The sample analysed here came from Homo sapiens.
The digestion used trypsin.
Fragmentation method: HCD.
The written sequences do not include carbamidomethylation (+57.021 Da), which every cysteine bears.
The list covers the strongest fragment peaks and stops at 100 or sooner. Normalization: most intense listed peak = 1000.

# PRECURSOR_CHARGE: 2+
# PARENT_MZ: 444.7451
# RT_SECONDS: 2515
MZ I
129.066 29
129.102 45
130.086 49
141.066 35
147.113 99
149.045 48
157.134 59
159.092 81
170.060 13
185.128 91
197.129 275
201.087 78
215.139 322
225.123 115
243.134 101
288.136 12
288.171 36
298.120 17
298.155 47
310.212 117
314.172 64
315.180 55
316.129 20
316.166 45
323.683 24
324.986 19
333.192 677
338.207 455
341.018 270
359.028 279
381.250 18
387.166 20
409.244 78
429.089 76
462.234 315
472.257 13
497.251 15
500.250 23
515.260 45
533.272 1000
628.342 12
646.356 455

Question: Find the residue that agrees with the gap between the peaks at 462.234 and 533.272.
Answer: It works out to 71.038, which fits alanine (A) (residue mass 71.037).

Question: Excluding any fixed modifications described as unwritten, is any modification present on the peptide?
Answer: No, none to report.

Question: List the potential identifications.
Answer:
- ELLAEWK [99%]

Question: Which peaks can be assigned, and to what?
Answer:
147.113: y1
333.192: y2
462.234: y3
533.272: y4
646.356: y5
323.683: y5^2+
243.134: b2
129.102: y1-H2O
130.086: y1-NH3
315.180: y2-H2O
316.166: y2-NH3
515.260: y4-H2O
628.342: y5-H2O
225.123: b2-H2O
338.207: b3-H2O
409.244: b4-H2O
215.139: a2
157.134: int LA-CO
185.128: int LA
201.087: int AE
288.136: int EW-CO
298.120: int EW-H2O
314.172: int LAE
316.129: int EW
387.166: int AEW
500.250: int LAEW
159.092: Imm-W